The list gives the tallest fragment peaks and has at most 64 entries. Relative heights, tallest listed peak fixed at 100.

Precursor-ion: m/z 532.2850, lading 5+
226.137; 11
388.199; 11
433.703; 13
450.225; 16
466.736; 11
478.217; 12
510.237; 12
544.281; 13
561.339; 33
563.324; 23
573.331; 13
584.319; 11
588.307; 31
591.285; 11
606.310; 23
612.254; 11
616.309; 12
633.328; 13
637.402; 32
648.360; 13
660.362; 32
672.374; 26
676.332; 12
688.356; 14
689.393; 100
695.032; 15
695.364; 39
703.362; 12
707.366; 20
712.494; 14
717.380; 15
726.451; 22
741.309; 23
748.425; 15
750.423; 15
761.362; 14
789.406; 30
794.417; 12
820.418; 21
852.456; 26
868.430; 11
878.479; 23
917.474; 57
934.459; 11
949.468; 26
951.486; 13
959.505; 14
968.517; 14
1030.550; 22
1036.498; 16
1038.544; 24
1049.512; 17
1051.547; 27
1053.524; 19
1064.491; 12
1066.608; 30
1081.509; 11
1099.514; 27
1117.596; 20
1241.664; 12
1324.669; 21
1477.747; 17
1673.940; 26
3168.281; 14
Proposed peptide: VFQSLPHENKPLTLSNYQTNKAK
Confidence in the match: 0.90
Modified residues: none
Elemental formula: C119H189N33O36
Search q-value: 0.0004
Species: Homo sapiens
Fragment annotation: 689.393 [y6]; 561.339 [y5]; 672.374 [b6]; 852.456 [y7]; 949.468 [y8-NH3]; 1053.524 [y9]; 1036.498 [y9-NH3]; 695.032 [y18+++]; 794.417 [b14-NH3++]

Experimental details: The sample comes from Homo sapiens. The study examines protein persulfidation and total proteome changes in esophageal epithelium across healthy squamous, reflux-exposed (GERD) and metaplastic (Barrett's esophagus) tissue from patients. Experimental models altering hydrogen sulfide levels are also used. Protease used: trypsin. For these measurements the instrument was timsTOF Pro 2.